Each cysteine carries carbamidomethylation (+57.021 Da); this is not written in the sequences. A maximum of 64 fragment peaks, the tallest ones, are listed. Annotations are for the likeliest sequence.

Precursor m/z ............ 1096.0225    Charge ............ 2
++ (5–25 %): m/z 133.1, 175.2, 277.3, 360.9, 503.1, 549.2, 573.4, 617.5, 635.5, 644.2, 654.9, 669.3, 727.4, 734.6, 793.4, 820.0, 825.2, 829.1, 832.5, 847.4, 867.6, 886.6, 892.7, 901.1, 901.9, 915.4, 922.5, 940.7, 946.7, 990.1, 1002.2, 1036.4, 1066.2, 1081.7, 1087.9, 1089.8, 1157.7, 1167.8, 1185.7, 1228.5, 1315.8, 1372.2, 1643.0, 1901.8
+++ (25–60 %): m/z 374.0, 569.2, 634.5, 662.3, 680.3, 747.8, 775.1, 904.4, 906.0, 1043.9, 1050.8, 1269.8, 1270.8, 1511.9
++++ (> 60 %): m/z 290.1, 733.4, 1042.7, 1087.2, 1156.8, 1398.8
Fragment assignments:
  175.2 y1 +R
  290.1 y2 +D
  634.5 y5 +TKD
  733.4 y6 +V
  832.5 y7 +V
  1042.7 y9 +PL
  1156.8 y10 +N
  1269.8 y11 +I
  1398.8 y12 +E
  1511.9 y13 +L
  1643.0 y14 +M
  901.1 y16(2+) +GT
  549.2 b5
  680.3 b6 +M
  793.4 b7 +L
  922.5 b8 +E
  1901.8 b17
  747.8 y13-18(2+)
  662.3 b6-18
  904.4 b8-18
  1228.5 b11-18
  1087.2 prec-18(2+)
  1087.9 prec-17(2+)
  635.5 y5 isotope
  734.6 y6 isotope
  1043.9 y9 isotope
  1157.7 y10 isotope
  1270.8 y11 isotope
Putative IDs: {"DCDGTMLEINPLVVTKDDR": "99%"}
Monoisotopic mass: 2190.0297 Da; Share of listed intensity explained: 64%; Cleavages seen: 12 of 18; Protein match: Succinate--CoA ligase [ADP-forming] subunit beta (mtkA, A0A1S1P402); Residues: 190-208; Species: Methylorubrum extorquens

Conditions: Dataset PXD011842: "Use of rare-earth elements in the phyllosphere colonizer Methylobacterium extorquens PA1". Sample species: Methylorubrum extorquens PA1. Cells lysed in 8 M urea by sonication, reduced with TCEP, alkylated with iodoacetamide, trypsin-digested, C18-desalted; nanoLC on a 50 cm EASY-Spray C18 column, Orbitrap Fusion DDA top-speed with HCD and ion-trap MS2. Sample conditions: strain: PA1; material: bacterial cells. For digestion, trypsin was used. Acquisition: HCD on Orbitrap Fusion. MS2 resolution: low (0.5 m/z tolerance).